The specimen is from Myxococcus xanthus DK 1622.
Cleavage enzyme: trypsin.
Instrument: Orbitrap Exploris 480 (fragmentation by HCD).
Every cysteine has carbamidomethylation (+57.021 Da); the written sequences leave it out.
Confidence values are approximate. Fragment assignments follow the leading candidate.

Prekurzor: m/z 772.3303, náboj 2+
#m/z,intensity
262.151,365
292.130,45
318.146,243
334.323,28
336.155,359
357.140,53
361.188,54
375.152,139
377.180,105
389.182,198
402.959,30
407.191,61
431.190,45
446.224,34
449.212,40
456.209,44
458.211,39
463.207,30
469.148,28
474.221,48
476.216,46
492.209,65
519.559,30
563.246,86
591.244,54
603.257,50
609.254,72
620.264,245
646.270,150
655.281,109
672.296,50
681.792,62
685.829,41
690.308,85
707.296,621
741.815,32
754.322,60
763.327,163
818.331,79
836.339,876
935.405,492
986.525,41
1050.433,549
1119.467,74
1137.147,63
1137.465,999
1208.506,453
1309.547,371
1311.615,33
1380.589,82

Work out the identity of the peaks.
262.15: y2 | 318.15: b3-H2O | 336.16: b3 | 375.15: int. TASD | 377.18: y3 | 389.18: b4-H2O | 407.19: b4 | 476.22: b5-H2O | 492.21: y4 | 563.25: y5 | 591.24: b6-H2O | 609.25: b6 | 620.26: y6 | 646.27: y13-H2O++ | 655.28: y13++ | 681.79: y14-H2O++ | 690.31: b7-H2O | 707.30: y7 | 763.33: precursor-H2O++ | 818.33: y8-H2O | 836.34: y8 | 935.41: y9 | 1050.43: y10 | 1119.47: y11-H2O | 1137.47: y11 | 1208.51: y12 | 1309.55: y13 | 1380.59: y14

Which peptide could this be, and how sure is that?
1) YATASDVESGADDSR 0.99

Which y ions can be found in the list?
y2, y3, y4, y5, y6, y7, y8, y9, y10, y11, y12, y13 and y14.